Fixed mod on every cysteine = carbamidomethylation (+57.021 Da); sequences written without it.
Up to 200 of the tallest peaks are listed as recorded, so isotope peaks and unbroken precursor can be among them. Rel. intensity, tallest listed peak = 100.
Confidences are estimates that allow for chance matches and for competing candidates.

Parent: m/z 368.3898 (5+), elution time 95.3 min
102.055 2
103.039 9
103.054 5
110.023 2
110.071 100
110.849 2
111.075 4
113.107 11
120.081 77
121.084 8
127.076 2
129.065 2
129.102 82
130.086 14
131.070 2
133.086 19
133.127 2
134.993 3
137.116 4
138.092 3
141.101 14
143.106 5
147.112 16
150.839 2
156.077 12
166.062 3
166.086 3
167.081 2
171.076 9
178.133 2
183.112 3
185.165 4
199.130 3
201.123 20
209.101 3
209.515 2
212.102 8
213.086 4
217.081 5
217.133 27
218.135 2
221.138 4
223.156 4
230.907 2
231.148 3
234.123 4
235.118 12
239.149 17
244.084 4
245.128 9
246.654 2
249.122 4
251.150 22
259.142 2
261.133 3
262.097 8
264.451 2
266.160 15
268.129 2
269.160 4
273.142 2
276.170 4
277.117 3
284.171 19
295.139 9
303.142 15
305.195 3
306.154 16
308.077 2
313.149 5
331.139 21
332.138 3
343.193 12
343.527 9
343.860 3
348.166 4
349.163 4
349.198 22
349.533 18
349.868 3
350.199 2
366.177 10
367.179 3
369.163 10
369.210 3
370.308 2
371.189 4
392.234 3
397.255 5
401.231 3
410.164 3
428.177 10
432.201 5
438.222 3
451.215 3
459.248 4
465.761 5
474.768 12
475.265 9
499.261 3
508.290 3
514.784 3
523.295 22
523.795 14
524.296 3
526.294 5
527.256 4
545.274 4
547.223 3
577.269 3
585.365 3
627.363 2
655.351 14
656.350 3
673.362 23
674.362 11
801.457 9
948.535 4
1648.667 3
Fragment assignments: y1 +K at 147.112, y2 +H at 284.171, y3 +I at 397.255, y3^2 at 199.130, y4 +E at 526.294, y5 +F at 673.362, y6 +K at 801.457, y6^2 at 401.231, y7 +F at 948.535, y7^2 at 474.768, y8^2 +P at 523.295, y8^3 at 349.198, b3 +DLH at 366.177, b5 +PN at 577.269, b11^3 at 438.222, y1-H2O at 129.102, y1-NH3 at 130.086, y2-H2O at 266.160, y4-H2O at 508.290, y5-H2O at 655.351, y6-H2O^2 at 392.234, y7-H2O^2 at 465.761, y8-NH3^2 at 514.784, b3-H2O at 348.166, a2 at 201.123, int(PN) at 212.102, int(DP) at 213.086, int(TD) at 217.081, int(PF-CO) at 217.133, int(LH-CO) at 223.156, int(HP) at 235.118, int(PF) at 245.128, int(FE-CO) at 249.122, int(LH) at 251.150, int(FK) at 276.170, int(FE) at 277.117, int(PNT-H2O) at 295.139, int(PNT) at 313.149, int(HPN) at 349.163, int(PNTD) at 428.177, int(FEIH) at 527.256, imm(E) at 102.055, imm(H) at 110.071, imm(F) at 120.081, imm(H) 13C at 111.075, imm(F) 13C at 121.084, int(PF-CO) 13C at 218.135, y8^3 13C at 349.533, y8^3 13C2 at 349.868, y8^3 13C3 at 350.199, b3 13C at 367.179, y7^2 13C at 475.265, y8^2 13C at 523.795, y8^2 13C2 at 524.296, y5-H2O 13C at 656.350, y5 13C at 674.362
Possible peptides:
* DLHPNTDPFKFEIHK: 99%
PTMs: none
Species: Homo sapiens
Neutral mass: 1836.913 Da
Order not shown by the fragments: D1-H3, P4-N5, T6-D7

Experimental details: Sample: Homo sapiens. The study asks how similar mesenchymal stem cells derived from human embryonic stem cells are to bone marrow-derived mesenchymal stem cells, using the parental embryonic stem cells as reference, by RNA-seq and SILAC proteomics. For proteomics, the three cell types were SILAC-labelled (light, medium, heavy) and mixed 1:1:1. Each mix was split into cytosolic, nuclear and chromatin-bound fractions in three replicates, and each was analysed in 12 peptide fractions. Sample details: material: cultured cells; method: SILAC triplex (light, medium, heavy), Q Exactive HCD DDA; mixed cell types: embryonic stem cells, embryonic stem cell-derived MSC, bone marrow-derived MSC; extract: nuclear protein fraction; fraction: 7. The proteins underwent trypsin digestion. Precursor fragmentation: HCD.